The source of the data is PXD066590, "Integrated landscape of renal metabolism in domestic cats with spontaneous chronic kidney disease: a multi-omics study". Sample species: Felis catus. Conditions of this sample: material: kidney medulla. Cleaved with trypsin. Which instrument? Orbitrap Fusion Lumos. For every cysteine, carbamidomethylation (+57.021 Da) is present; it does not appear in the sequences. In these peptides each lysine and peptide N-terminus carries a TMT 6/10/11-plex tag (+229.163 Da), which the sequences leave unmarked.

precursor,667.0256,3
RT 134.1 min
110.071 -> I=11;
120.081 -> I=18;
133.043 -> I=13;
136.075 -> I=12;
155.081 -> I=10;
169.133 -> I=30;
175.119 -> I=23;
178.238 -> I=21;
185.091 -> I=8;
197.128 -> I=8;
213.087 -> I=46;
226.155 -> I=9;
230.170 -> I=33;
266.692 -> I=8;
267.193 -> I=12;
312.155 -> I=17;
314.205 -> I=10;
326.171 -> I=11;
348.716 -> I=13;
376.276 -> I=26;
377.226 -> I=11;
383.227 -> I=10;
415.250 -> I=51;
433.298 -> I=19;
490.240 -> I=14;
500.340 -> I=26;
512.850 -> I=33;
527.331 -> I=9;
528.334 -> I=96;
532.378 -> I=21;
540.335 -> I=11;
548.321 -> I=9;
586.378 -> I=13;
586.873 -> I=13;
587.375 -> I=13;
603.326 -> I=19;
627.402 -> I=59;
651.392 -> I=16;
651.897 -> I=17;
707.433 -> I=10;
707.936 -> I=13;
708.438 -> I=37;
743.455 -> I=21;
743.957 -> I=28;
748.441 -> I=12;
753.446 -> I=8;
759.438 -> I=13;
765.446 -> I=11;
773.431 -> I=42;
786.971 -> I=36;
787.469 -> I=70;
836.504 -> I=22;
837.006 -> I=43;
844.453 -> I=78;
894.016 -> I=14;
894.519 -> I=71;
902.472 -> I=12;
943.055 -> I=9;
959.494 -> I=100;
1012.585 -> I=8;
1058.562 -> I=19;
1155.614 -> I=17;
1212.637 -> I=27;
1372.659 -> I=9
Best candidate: GQLVCGPVGEGLLWER [0.99]
Modifications: only the fixed ones | Monoisotopic mass: 1998.0560 Da | Precursor mass error: -0.5 ppm | Share of listed intensity explained: 42% | Backbone bonds with an ion: 12 of 15 | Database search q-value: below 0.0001 | From protein: cysteine--tRNA ligase (CARS2, A0ABI7WHH2) | Measured neutral mass: 1998.055 Da
Peaks accounted for: [(133.04, "C(cam) immonium"), (175.12, "y1"), (230.17, "intact tag"), (415.25, "b2"), (490.24, "y3"), (500.34, "a3"), (528.33, "b3"), (603.33, "y4"), (627.40, "b4"), (773.43, "y6"), (844.45, "b6"), (902.47, "y7"), (959.49, "y8"), (1058.56, "y9"), (1155.61, "y10"), (1212.64, "y11"), (1372.66, "y12")]